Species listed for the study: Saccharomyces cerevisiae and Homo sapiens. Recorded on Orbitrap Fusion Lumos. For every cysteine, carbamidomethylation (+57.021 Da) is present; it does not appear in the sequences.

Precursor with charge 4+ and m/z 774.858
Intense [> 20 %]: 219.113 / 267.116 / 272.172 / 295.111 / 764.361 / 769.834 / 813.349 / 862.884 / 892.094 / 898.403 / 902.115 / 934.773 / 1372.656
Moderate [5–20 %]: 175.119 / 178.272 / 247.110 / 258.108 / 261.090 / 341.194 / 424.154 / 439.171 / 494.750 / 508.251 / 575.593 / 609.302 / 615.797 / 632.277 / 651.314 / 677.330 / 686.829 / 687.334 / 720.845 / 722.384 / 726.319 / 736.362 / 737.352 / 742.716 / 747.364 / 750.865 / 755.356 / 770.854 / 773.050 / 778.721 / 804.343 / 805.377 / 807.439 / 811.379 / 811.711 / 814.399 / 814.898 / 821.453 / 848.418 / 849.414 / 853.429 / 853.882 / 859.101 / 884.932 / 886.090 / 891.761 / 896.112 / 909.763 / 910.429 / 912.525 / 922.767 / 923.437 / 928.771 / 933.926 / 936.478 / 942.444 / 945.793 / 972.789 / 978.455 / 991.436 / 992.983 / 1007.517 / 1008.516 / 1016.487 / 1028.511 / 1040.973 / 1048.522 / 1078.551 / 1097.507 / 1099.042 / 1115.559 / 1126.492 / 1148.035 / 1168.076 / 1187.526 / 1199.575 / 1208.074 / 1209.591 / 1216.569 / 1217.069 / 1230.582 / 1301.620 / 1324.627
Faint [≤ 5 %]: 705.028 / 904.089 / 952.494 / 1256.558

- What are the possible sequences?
  YMEGAIHTLVDAAVSSSTHTENNTKS[Phospho]PR, 0.98

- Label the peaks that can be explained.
  175.12 y1 | 272.17 y2 | 439.17 y3 | 1126.49 y9 | 632.28 y10++ | 726.32 y12++ | 769.83 y13++ | 813.35 y14++ | 862.88 y15++ | 575.59 y15+++ | 898.40 y16++ | 933.93 y17++ | 991.44 y18++ | 1040.97 y19++ | 1097.51 y20++ | 1148.04 y21++ | 1216.57 y22++ | 811.38 y22+++ | 891.76 y25+++ | 934.77 y26+++ | 978.46 y27+++ | 295.11 b2 | 424.15 b3 | 1016.49 b9 | 1115.56 b10 | 1230.58 b11 | 615.80 b11++ | 1301.62 b12 | 651.31 b12++ | 1372.66 b13 | 686.83 b13++ | 736.36 b14++ | 341.19 y3-H3PO4 | 1028.51 y9-H3PO4 | 677.33 y12-H3PO4++ | 720.85 y13-H3PO4++ | 804.34 y14-H2O++ | 853.88 y15-H2O++ | 849.41 y16-H3PO4++ | 884.93 y17-H3PO4++ | 1048.52 y20-H3PO4++ | 1099.04 y21-H3PO4++ | 814.40 b16-H2O++ | 267.12 a2 | 258.11 EGA internal | 261.09 ME internal | 687.33 b13++ isotope | 811.71 y22+++ isotope | 814.90 b16-H2O++ isotope | 892.09 y25+++ isotope | 1217.07 y22++ isotope